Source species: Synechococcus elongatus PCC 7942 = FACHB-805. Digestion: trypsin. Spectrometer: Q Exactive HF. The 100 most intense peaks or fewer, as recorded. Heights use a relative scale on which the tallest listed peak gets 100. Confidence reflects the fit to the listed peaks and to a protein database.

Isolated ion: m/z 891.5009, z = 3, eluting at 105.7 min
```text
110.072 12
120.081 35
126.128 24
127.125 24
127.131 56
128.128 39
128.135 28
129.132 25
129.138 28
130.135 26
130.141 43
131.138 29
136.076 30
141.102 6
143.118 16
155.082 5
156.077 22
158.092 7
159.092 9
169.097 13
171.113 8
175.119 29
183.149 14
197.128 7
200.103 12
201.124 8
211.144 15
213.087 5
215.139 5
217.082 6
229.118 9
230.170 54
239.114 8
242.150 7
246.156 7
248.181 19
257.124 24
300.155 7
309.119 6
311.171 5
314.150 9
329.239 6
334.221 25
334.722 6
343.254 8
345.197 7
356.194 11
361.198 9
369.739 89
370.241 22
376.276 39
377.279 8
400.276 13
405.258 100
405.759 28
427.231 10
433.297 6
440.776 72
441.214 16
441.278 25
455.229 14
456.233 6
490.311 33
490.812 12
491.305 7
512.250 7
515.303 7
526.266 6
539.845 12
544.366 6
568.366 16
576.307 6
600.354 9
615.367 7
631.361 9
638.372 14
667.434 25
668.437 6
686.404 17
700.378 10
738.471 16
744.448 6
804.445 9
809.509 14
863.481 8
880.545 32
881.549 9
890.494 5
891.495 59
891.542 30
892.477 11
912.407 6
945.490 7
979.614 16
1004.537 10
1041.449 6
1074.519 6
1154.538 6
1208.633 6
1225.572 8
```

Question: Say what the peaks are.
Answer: 110.072 imm(H); 126.128 reporter; 127.125 reporter; 127.131 reporter; 128.128 reporter; 128.135 reporter; 129.132 reporter; 129.138 reporter; 130.135 reporter; 130.141 reporter; 131.138 reporter; 156.077 y1; 230.170 whole tag; 239.114 y2-18; 257.124 y2; 329.239 b1; 356.194 y3; 400.276 b2; 427.231 y4; 568.366 b4; 667.434 b5; 668.437 b5 iso1; 738.471 b6; 809.509 b7; 880.545 b8; 881.549 b8 iso1; 979.614 b9

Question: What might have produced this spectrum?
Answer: [+229.1629]-VAPAVAAAVVEAAQANGLAQTLAVTH - near certain, 99%